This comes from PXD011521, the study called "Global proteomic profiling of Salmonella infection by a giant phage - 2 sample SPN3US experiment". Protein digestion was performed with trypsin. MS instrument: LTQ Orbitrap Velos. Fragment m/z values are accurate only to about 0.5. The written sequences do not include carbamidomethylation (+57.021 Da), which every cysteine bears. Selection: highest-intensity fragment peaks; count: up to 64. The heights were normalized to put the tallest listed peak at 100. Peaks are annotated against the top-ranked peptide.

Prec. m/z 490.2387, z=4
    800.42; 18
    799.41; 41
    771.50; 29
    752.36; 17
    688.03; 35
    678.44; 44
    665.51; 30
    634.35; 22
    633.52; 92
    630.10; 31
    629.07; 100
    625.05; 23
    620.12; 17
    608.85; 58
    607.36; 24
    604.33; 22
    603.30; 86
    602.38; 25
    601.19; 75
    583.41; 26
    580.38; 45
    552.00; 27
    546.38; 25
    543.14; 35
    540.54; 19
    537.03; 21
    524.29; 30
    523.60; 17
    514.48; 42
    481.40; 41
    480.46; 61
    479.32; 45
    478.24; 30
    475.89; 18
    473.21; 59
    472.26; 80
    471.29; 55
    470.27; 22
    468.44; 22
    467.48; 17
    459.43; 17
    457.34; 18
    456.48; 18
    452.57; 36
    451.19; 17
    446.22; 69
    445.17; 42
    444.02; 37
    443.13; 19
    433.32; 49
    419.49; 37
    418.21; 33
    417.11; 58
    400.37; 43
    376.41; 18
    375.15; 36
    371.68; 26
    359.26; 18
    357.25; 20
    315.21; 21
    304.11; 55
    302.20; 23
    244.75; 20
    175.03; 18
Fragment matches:
175.03  y1
244.75  y4^2+
302.20  y5^2+
304.11  y2
315.21  b5^2+
371.68  b6^2+
417.11  y3
470.27  y4-H2O
523.60  b8^2+
552.00  y9^2+
580.38  b9^2+
603.30  y5
604.33  y5 isotope
608.85  y10^2+
629.07  b10^2+ or b5
665.51  y11^2+
678.44  b11^2+
771.50  b13^2+
799.41  y7
800.42  y7 isotope
Leading candidate: HNDFDLNW[Trp->Kynurenin]IPVDAIER - high
Modifications: oxidation to kynurenine on W8
Molecular formula: C87H128N24O28
Monoisotopic mass: 1956.9330 Da
Backbone bonds with an ion: 10 of 15
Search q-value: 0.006
Measured neutral mass: 1956.926 Da